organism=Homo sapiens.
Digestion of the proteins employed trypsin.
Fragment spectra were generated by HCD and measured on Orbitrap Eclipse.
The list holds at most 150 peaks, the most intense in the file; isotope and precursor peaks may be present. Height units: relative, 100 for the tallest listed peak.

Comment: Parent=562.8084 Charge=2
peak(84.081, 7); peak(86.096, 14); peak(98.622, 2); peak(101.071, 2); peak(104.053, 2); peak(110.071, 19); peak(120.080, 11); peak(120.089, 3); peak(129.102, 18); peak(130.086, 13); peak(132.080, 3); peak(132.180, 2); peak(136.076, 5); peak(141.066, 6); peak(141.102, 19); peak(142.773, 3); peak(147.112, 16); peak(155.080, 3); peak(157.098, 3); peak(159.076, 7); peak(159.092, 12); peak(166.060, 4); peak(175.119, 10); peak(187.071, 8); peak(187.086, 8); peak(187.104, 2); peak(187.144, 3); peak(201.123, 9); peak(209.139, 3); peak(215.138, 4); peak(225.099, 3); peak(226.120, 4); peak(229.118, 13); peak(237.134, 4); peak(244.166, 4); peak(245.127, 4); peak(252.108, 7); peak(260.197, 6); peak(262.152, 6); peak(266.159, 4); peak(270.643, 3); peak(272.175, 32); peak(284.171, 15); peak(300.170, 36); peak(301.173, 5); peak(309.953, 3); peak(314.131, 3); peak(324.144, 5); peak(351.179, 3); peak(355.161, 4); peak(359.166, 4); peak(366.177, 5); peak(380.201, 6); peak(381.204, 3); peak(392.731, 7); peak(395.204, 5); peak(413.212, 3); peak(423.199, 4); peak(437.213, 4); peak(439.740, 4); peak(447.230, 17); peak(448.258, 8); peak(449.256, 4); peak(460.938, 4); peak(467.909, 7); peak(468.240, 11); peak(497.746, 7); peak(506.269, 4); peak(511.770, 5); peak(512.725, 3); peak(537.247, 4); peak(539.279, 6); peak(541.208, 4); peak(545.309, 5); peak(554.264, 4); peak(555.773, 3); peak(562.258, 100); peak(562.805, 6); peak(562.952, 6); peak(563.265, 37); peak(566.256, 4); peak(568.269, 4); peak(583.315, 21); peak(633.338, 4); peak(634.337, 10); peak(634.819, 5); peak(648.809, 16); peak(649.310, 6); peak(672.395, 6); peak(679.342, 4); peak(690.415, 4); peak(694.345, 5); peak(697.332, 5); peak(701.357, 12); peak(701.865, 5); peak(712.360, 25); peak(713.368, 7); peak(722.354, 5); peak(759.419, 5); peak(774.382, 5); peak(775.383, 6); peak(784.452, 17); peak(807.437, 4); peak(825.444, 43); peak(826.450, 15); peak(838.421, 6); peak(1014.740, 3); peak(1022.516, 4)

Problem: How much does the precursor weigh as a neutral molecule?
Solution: 1123.602 Da = 2 × (m/z − 1.00728).

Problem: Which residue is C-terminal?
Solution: Lysine (K)

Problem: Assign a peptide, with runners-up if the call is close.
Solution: LWIEGIEHK (prob. 0.99)

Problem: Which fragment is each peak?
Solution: 84.081 imm(K-NH3), 86.096 imm(L/I), 110.071 imm(H), 129.102 y1-H2O, 130.086 y1-NH3, 147.112 y1, 159.092 imm(W), 266.159 y2-H2O, 272.175 a2, 284.171 y2, 300.170 b2, 301.173 b2 isotope, 395.204 y3-H2O, 413.212 y3, 437.213 int(GIEH), 506.269 y8++, 562.805 parent++, 583.315 y5, 694.345 y6-H2O, 712.360 y6, 713.368 y6 isotope, 807.437 y7-H2O, 825.444 y7, 826.450 y7 isotope
Probably mixed in: GEVHNKPSGFWGMIK, 3+, precursor 562.95. Ions: 187.071 b2, 260.197 y2, 423.199 b4, 448.258 y4, 634.337 y5, 838.421 y7, 1022.516 y9